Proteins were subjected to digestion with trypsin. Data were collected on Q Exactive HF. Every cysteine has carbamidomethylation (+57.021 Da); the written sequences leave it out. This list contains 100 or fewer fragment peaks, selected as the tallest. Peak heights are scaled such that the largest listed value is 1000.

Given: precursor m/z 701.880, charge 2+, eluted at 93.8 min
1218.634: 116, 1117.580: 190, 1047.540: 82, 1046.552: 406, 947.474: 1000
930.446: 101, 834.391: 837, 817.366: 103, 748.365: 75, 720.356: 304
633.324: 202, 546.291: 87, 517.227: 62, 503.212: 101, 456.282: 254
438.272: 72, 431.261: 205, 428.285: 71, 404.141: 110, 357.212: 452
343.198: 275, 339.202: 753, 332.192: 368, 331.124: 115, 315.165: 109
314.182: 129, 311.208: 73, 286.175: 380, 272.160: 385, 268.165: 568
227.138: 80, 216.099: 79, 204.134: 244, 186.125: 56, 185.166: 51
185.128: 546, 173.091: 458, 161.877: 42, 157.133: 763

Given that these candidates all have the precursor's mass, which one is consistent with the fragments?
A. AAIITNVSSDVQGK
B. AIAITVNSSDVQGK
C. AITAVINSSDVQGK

(C)
In terms of matched b and y ions, the counts are 6 for A, 9 for B and 15 for C.

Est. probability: 0.99
Matched peaks: 157.133 [a2] | 173.091 [internal-TA] | 185.128 [b2] | 186.125 [y2-H2O] | 204.134 [y2] | 268.165 [b3-H2O] | 272.160 [internal-TAV] | 286.175 [b3] | 314.182 [y3-H2O] | 315.165 [y3-NH3] | 332.192 [y3] | 339.202 [b4-H2O] | 357.212 [b4] | 404.141 [internal-NSSD] | 428.285 [a5] | 431.261 [y4] | 438.272 [b5-H2O] | 456.282 [b5] | 546.291 [y5] | 633.324 [y6] | 720.356 [y7] | 817.366 [y8-NH3] | 834.391 [y8] | 930.446 [y9-NH3] | 947.474 [y9] | 1046.552 [y10] | 1117.580 [y11] | 1218.634 [y12]